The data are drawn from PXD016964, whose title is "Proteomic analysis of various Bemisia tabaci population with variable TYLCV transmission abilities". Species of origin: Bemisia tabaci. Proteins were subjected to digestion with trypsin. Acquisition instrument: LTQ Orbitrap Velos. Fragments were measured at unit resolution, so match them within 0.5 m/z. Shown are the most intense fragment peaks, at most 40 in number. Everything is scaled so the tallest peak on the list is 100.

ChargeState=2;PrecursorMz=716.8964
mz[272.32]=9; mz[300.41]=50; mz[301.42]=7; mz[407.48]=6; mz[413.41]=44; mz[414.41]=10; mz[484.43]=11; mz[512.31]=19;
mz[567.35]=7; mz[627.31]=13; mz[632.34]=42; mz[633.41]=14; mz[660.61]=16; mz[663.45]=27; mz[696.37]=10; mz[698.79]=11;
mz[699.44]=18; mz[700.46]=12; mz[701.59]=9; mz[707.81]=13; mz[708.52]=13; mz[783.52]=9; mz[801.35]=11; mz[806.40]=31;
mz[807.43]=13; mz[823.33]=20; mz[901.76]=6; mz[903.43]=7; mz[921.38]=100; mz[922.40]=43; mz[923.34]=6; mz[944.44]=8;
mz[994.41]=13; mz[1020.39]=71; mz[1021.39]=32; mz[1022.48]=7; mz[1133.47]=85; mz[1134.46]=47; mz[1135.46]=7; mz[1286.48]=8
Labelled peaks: 632.34 [y5]; 806.40 [y7 +SS]; 921.38 [y8 +D]; 1020.39 [y9 +V]; 1133.47 [y10 +L]; 567.35 [y10++]; 660.61 [y11++ +W]; 413.41 [b3 +IWL]; 512.31 [b4 +V]; 627.31 [b5 +D]; 801.35 [b7 +SS]; 903.43 [y8-H2O]; 696.37 [b6-H2O]; 783.52 [b7-H2O]; 484.43 [a4]; 707.81 [p-H2O++]; 414.41 [b3 iso1]; 633.41 [y5 iso1]; 807.43 [y7 iso1]; 922.40 [y8 iso1]; 1021.39 [y9 iso1]; 1134.46 [y10 iso1]
Assignment: IWLVDSSPQFLK
Probability correct: 99%
Elemental formula: C69H105N15O18
Monoisotopic mass: 1431.7762 Da
Explained intensity: 73%
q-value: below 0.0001
Taxon: Bemisia tabaci
Observed mass: 1431.778 Da
Order taken from the database: P8-K12